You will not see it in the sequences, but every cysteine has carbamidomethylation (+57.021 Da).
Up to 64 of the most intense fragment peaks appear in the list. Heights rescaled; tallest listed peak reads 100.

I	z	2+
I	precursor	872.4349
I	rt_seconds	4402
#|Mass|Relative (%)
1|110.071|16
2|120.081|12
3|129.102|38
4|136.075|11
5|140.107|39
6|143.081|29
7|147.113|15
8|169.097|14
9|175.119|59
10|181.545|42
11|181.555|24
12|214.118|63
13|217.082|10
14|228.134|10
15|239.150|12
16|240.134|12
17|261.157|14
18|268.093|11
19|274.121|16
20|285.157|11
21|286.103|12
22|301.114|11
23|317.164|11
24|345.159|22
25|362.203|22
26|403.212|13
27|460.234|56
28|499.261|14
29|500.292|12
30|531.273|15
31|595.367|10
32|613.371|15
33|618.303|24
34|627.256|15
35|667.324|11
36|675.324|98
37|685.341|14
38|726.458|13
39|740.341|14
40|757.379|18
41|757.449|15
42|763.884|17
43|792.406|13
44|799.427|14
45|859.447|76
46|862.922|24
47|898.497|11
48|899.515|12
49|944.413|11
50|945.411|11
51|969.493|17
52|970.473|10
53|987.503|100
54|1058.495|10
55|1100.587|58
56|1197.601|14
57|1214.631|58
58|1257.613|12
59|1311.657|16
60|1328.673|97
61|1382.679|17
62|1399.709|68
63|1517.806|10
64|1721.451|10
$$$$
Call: AAAMANNLQK(+56.03)GSAGPMR [very likely]
PTMs: propionylation on K10; Formula: C71H122N24O23S2; Calculated mass: 1742.8556 Da; Backbone bonds with an ion: 14 of 16; Source protein: RNA-binding protein 39 (RBM39, Q14498); Residues: 235-251; Measured neutral mass: 1742.855 Da
Peak assignments:
  175.12 y1 +R
  403.21 y3 +PM
  460.23 y4 +G
  531.27 y5 +A
  618.30 y6 +S
  675.32 y7 +G
  859.45 y8 +K(+56.03)
  987.50 y9 +Q
  1100.59 y10 +L
  1214.63 y11 +N
  1328.67 y12 +N
  1399.71 y13 +A
  143.08 b2 +AA
  214.12 b3 +A
  345.16 b4 +M
  969.49 y9-H2O
  970.47 y9-NH3
  1197.60 y11-NH3
  1311.66 y12-NH3
  1382.68 y13-NH3
  627.26 b7-NH3
  740.34 b8-NH3
  317.16 a4
  228.13 int. NL
  274.12 int. AAM

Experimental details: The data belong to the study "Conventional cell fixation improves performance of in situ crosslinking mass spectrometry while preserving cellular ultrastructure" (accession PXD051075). The study's record names Escherichia coli and Homo sapiens. Experimental condition: strain: A549; material: cells; treatment: 4% formaldehyde fixation; dose: 1 mM labeling reagent; time: 30 min labeling; medium: Ham's F-12K with 10% FBS. Digested with trypsin. Mass spectrometer Orbitrap Eclipse, fragmentation HCD.